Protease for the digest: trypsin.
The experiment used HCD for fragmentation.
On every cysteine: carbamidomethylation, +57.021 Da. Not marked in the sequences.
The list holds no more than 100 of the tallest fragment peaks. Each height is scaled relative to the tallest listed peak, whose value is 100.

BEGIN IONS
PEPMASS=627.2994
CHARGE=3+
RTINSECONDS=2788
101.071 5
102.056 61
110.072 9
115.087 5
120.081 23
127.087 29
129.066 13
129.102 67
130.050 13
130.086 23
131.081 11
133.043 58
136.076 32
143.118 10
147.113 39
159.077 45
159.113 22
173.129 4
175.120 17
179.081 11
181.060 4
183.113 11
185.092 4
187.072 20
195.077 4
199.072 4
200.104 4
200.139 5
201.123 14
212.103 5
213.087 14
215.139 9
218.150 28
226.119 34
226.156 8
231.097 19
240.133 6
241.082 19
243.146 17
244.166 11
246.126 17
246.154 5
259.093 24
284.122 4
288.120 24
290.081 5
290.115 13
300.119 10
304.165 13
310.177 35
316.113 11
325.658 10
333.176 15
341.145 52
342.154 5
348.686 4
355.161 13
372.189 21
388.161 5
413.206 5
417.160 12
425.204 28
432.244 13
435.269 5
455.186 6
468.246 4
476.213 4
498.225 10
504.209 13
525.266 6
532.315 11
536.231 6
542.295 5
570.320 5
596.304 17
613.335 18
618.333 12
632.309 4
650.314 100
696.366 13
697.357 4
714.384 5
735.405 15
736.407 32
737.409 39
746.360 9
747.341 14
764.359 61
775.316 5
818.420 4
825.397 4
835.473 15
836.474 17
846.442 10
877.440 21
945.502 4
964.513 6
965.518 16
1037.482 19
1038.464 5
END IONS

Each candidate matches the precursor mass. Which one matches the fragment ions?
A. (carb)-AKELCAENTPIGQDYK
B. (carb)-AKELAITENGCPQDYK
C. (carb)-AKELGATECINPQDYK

Option C, (carb)-AKELGATECINPQDYK. Count the b and y ions that match: 5 for A, 7 for B and 13 for C.

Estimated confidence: 99%
Identified fragments: y5 650.314 | y1-18 129.102 | Imm-E 102.056 | y6 764.359 | Imm-C(cam) 133.043 | internal-PQD 341.145 | y1 147.113 | y2 310.177 | b2-17 226.119 | Imm-Y 136.076 | y3 425.204 | y1-17 130.086 | b3 372.189 | y7 877.440 | y8 1037.482 | b6 613.335 | b6-17 596.304 | b2 243.146 | y6-17 747.341 | internal-PQDY 504.209 | b7-18 696.366 | b3-17 355.161 | y5^2+ 325.658 | y6-18 746.360 | internal-NPQD 455.186 | y4-17 536.231 | b5-17 525.266 | b8-18^2+ 413.206 | b5 542.295 | b7 714.384 | Imm-Q 101.071 | b8-18 825.397 | b7-18^2+ 348.686 | b7-17 697.357 | b4-17 468.246 | y5-18 632.309